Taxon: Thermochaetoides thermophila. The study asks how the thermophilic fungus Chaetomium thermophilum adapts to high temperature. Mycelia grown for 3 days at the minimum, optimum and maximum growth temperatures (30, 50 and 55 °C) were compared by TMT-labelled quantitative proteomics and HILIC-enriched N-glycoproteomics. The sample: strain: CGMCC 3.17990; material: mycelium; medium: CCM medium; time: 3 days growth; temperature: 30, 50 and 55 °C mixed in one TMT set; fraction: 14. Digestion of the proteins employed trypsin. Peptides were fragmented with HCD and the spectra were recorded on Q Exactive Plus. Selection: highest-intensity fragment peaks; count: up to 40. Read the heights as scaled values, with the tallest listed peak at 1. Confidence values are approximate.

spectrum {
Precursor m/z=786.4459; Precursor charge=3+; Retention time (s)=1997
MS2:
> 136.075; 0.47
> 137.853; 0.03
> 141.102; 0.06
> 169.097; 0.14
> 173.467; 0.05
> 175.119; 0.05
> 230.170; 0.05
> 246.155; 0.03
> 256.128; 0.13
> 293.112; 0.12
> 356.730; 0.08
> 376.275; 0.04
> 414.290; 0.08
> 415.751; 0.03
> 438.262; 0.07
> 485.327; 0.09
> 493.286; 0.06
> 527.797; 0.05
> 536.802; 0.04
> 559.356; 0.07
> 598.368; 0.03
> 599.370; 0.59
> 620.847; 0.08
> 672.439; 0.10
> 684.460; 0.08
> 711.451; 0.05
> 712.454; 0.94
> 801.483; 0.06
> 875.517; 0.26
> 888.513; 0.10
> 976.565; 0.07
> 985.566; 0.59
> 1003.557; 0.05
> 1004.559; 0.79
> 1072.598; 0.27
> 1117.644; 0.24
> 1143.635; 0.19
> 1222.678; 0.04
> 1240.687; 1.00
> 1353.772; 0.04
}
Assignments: 175.119 -> y1+ +R, 246.155 -> y2+ +A, 559.356 -> y5+ +SLI, 672.439 -> y6+ +L, 801.483 -> y7+ +E, 888.513 -> y8+ +S, 985.566 -> y9+ +P, 493.286 -> y9++, 1072.598 -> y10+ +S, 536.802 -> y10++, 1143.635 -> y11+ +A, 1240.687 -> y12+ +P, 620.847 -> y12++, 1353.772 -> y13+ +L, 414.290 -> b2+ +[+229.1629]-AI, 485.327 -> b3+ +A, 599.370 -> b4+ +N, 712.454 -> b5+ +L, 875.517 -> b6+ +Y, 1004.559 -> b7+ +E, 1117.644 -> b8+ +L, 527.797 -> y10-H2O++, 1222.678 -> y12-H2O+, 684.460 -> a5+, 976.565 -> a7+, 141.102 -> int PA-CO, 169.097 -> int PA, 256.128 -> int PAS, 293.112 -> int YE, 136.075 -> Imm-Y, 230.170 -> whole tag
Best match: [+229.1629]-AIANLYELPASPSELSLIAR
Probability correct: 0.99
PTMs: a TMT 6/10/11-plex tag on the N-terminus | Calculated monoisotopic mass: 2356.3205 Da | Error: -2.0 ppm | Explained intensity: 94% | Measured neutral mass: 2356.316 Da | Residues whose order the peaks leave open: A1-I2, S16-I18